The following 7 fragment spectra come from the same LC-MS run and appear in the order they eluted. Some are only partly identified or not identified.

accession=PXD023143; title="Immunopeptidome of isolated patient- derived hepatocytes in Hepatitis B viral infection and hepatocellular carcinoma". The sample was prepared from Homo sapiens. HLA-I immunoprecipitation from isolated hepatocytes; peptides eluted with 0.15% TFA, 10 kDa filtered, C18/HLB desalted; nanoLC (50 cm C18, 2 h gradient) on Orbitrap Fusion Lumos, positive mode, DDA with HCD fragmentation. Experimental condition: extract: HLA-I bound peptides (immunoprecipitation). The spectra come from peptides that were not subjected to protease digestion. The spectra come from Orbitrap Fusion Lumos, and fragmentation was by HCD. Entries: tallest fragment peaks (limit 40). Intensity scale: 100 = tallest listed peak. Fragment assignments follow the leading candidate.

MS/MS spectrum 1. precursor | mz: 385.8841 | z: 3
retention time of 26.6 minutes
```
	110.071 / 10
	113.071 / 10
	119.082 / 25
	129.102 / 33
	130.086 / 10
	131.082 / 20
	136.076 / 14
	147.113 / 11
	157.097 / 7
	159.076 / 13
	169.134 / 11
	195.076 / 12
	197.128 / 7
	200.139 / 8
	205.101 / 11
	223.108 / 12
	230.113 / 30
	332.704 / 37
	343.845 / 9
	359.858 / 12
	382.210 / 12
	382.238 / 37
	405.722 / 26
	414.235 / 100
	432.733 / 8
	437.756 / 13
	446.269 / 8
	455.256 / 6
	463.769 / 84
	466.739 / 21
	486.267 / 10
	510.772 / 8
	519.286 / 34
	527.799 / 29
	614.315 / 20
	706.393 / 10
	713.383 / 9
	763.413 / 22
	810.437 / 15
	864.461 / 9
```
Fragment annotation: {"immonium H": 110.071, "immonium Y": 136.076, "int. VP-CO": 169.134, "int. VP": 197.128, "b2": 230.113, "y6-NH3²⁺": 405.722, "y6²⁺": 414.235, "y7-NH3²⁺": 455.256, "y7²⁺": 463.769, "y8-NH3²⁺": 519.286, "y8²⁺": 527.799, "y4-NH3": 614.315, "y5-NH3": 713.383, "y6-NH3": 810.437}
Putative peptide: TQVPVHRRY (confidence 90%)

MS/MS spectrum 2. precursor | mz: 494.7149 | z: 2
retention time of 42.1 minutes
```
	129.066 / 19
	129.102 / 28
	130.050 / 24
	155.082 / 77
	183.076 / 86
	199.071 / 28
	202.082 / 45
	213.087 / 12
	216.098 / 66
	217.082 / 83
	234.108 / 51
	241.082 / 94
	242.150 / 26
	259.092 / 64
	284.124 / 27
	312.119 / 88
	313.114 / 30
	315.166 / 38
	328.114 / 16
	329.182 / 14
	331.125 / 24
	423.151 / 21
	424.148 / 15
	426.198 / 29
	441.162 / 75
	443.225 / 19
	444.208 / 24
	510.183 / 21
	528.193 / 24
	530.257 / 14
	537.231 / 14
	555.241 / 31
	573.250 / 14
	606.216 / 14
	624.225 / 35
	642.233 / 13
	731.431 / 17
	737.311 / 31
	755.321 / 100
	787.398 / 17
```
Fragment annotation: {"b2": 213.087, "y2-H2O": 216.098, "y2-NH3": 217.082, "y2": 234.108, "b3": 284.124, "y3-H2O": 329.182, "y4-H2O": 443.225, "y4-NH3": 444.208, "b5-H2O": 510.183, "b5": 528.193, "b6-H2O": 624.225, "b6": 642.233, "b7-H2O": 737.311, "b7": 755.321}
Putative peptide: DPAEDNIQS (confidence 90%)

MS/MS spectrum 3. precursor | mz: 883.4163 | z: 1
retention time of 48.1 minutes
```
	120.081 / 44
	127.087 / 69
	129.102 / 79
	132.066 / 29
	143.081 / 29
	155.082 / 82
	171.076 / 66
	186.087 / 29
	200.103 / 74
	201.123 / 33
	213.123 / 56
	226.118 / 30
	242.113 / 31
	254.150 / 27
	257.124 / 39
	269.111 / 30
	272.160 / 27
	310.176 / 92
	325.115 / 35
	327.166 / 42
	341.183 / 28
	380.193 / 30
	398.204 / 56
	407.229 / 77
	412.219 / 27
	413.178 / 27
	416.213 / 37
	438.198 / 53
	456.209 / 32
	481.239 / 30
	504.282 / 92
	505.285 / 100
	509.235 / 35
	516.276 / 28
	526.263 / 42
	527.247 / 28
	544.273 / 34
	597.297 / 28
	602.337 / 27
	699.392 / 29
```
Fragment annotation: {"b2": 200.103, "b3": 257.124, "y2": 269.111, "b5-H2O": 413.178, "a6": 516.276, "b6-H2O": 526.263, "b6-NH3": 527.247, "b6": 544.273, "b7-H2O": 597.297}
Putative peptide: AQGSSLASY (confidence 85%)

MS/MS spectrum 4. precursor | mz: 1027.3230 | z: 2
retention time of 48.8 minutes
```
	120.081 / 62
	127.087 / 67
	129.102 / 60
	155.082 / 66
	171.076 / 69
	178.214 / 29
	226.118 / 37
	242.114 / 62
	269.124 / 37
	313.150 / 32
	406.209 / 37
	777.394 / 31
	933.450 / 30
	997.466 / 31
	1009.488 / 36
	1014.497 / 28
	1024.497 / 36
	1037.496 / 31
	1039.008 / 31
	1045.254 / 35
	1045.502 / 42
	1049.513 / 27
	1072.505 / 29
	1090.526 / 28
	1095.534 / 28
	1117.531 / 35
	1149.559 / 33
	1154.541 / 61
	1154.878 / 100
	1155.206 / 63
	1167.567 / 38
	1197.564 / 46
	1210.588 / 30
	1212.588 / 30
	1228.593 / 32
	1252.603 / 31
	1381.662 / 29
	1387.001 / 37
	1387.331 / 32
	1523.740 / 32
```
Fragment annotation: -
Putative peptide: no confident match

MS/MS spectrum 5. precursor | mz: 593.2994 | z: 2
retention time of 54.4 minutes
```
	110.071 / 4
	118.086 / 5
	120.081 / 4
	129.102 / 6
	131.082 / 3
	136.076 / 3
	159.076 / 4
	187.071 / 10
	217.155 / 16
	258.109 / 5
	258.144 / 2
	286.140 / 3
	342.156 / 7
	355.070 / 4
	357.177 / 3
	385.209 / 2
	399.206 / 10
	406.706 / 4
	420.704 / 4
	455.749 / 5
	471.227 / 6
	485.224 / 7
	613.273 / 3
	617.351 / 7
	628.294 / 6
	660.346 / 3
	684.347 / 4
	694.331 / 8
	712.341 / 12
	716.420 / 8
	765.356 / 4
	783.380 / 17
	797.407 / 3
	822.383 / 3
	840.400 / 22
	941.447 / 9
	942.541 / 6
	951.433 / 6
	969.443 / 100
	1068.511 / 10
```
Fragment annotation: {"immonium H": 110.071, "y1": 118.086, "immonium F": 120.081, "int. GE-CO": 159.076, "int. GE": 187.071, "y2": 217.155, "int. AGE": 258.109, "int. SVA": 258.144, "int. GEV": 286.140, "b3": 342.156, "int. VAGE": 357.177, "y4-H2O": 385.209, "b9²⁺": 420.704, "b10²⁺": 485.224, "b6": 613.273, "a7": 684.347, "b7-H2O": 694.331, "b7": 712.341, "b8": 783.380, "b9-H2O": 822.383, "b9": 840.400, "a10": 941.447, "b10-H2O": 951.433, "b10": 969.443, "b11": 1068.511}
Putative peptide: FGHPSSVAGEVV (confidence 99%)

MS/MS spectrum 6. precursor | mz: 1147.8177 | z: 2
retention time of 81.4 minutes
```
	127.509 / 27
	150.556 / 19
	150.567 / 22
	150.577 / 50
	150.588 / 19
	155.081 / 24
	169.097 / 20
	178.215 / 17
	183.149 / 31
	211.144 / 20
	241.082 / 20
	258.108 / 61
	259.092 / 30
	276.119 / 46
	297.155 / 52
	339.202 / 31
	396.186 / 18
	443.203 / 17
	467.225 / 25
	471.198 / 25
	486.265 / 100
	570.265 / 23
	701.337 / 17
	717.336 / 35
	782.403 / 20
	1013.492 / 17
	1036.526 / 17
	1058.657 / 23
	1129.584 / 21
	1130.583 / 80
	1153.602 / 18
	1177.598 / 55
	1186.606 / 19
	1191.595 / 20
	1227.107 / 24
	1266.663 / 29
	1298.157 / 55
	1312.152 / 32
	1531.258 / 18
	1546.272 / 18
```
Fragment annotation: -
Putative peptide: unknown

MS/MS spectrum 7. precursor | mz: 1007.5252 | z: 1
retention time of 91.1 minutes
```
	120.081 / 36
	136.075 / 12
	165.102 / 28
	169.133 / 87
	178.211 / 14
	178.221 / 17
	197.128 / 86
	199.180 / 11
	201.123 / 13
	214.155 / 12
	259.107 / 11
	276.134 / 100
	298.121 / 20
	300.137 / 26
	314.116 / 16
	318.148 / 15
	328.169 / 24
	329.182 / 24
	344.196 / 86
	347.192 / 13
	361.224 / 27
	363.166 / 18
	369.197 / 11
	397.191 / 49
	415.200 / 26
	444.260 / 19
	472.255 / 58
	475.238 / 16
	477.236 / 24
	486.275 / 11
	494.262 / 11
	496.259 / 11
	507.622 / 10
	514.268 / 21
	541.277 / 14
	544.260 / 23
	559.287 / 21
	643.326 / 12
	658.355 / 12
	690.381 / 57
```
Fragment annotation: {"immonium F": 120.081, "y2-H2O": 201.123, "b3": 318.148, "int. MPV": 328.169, "y3-H2O": 329.182, "int. PVF": 344.196, "y3": 347.192, "int. FQS": 363.166, "b4-H2O": 397.191, "b4": 415.200, "int. PVFQ": 472.255, "int. MPVF": 475.238, "y4-NH3": 477.236, "a5": 486.275, "y4": 494.262, "b5-H2O": 496.259, "b5": 514.268, "int. PVFQS": 559.287, "b6-H2O": 643.326, "y6": 690.381}
Putative peptide: VSMPVFQSL (confidence 95%)